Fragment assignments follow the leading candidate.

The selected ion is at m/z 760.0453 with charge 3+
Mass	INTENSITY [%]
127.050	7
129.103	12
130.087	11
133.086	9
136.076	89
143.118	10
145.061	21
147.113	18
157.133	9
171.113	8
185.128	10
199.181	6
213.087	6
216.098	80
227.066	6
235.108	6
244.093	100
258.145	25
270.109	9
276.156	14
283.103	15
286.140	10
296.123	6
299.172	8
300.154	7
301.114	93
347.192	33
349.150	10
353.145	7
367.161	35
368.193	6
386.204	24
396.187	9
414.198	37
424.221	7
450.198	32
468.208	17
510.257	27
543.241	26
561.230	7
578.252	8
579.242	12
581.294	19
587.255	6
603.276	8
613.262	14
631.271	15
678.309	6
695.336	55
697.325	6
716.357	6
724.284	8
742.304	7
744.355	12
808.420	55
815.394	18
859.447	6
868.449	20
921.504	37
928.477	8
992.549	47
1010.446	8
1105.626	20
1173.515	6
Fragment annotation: {"y1": 147.11, "y2": 276.16, "y3": 347.19, "y4": 510.26, "y5": 581.29, "y6": 695.34, "y7": 808.42, "y8": 921.50, "y9": 992.55, "y10": 1105.63, "y16++": 868.45, "b2": 244.09, "b3": 301.11, "b4": 414.20, "b5": 543.24, "b10": 1010.45, "b11": 1173.52, "y1-H2O": 129.10, "y1-NH3": 130.09, "y2-H2O": 258.15, "y6-NH3": 678.31, "y16-H2O++": 859.45, "b3-H2O": 283.10, "b4-H2O": 396.19, "a1": 145.06, "a2": 216.10, "a4": 386.20, "int GI-CO": 143.12, "int LA-CO": 157.13, "int GI": 171.11, "int LA": 185.13, "int PD": 213.09, "int AY": 235.11, "int GPD": 270.11, "int LNA": 299.17, "int GIE": 300.15, "int NAY": 349.15, "int PGPD": 367.16, "int PGPDT": 468.21, "int PGPDTY": 631.27, "immonium Y": 136.08}
Peptide call: [Carbamidomethyl]-DAGIEPGPDTYLALLNAYAEK
Conf.: 55%
Close rivals: D[Carbamidomethyl]AGIEPGPDTYLALLNAYAEK, 20%
Too few site-determining ions to place the modification firmly.
Observed mass: 2277.114 Da

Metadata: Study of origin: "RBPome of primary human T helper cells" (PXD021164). Organism(s): Homo sapiens. Digestion enzyme: trypsin. MS instrument: Q Exactive HF | fragmentation: HCD.